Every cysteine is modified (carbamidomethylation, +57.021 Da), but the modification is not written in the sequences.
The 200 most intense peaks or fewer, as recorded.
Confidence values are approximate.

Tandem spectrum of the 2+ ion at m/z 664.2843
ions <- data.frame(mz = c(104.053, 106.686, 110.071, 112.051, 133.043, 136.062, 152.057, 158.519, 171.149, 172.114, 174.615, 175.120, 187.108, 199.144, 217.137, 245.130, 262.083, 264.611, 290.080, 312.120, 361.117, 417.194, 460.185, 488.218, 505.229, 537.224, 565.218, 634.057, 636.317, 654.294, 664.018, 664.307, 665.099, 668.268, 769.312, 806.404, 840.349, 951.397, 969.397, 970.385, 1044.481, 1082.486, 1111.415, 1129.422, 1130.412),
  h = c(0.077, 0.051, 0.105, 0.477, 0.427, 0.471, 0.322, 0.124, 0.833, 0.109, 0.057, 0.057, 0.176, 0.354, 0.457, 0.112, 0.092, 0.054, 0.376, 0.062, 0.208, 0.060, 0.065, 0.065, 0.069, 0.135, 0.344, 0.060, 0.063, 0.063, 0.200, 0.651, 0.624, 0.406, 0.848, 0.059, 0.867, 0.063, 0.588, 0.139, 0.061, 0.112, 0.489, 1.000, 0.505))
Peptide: VVCEATMMCAR
ID confidence: 99%
Theoretical neutral mass: 1326.5553 Da | Precursor error: -0.9 ppm | Matched intensity: 58% | Bonds covered: 7 of 10 | Protein match: 3-hydroxyacyl-[acyl-carrier-protein] dehydratase FabZ (fabZ, P0A6Q8) | Species: Escherichia coli | Residues whose order the peaks leave open: M8-A10
Assigned peaks: Imm-M (104.05) | Imm-C(cam) (133.04) | a2+ (171.15) | y1+ (175.12) | b2+ (199.14) | CE-CO internal (262.08) | CE internal (290.08) | CEA internal (361.12) | VCEA internal (460.19) | b4+ (488.22) | y4+ (537.22) | y9++ (565.22) | y5+ (668.27) | y6+ (769.31) | y7+ (840.35) | y8-H2O+ (951.40) | y8+ (969.40) | y9-H2O+ (1111.42) | y9+ (1129.42)

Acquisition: Taxon: Escherichia coli. Minicells purified and lysed; anti-GFP pull-down of MS2-GFP-bound mRNA-protein complexes; on-bead trypsin digestion, C18 stage tips; nano-UPLC (Easy-nLC1000) 240-min gradient on Q Exactive Plus, HCD; MaxQuant/Perseus analysis. Experimental condition: strain: chi1488 (minicell-producing); material: minicells (cell poles); extract: anti-GFP pull-down of MS2-GFP-bound RNA, on-bead tryptic digest. The sample was digested using trypsin. Data were collected on Q Exactive Plus. The software merged each recognised isotope cluster into one peak at charge 1.